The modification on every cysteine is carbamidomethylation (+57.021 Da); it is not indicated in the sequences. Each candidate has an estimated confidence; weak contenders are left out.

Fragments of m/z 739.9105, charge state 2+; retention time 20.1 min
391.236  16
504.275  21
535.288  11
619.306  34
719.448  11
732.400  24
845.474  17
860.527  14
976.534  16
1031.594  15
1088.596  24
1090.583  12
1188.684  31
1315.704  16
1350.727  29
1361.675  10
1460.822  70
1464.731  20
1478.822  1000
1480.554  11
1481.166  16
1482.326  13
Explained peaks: 504.275 -> y4, 619.306 -> y5, 845.474 -> y7, 1088.596 -> y10, 1350.727 -> y12, 391.236 -> b3, 535.288 -> b5, 860.527 -> b8, 1090.583 -> b10, 1315.704 -> b12-NH3, 1478.822 -> precursor
Top candidate: KYVGSVILN(deam)DNKK (confident, 98%)
Mods: deamidation on N9
Chemical formula: C66H111N17O21
Intensity explained: 84%
Bonds covered: 7 of 12
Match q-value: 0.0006
Source protein: Outer membrane receptor for ferrienterochelin and colicins (SAMN05444388_103236, A0A1M5KW87)
Neutral mass: 1477.806 Da
Residues the ladder does not order: Y2-V3, G4-S5, N11-K13

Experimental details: organism=Flavobacterium johnsoniae. Cleavage enzyme: trypsin. For these measurements the instrument was timsTOF Pro.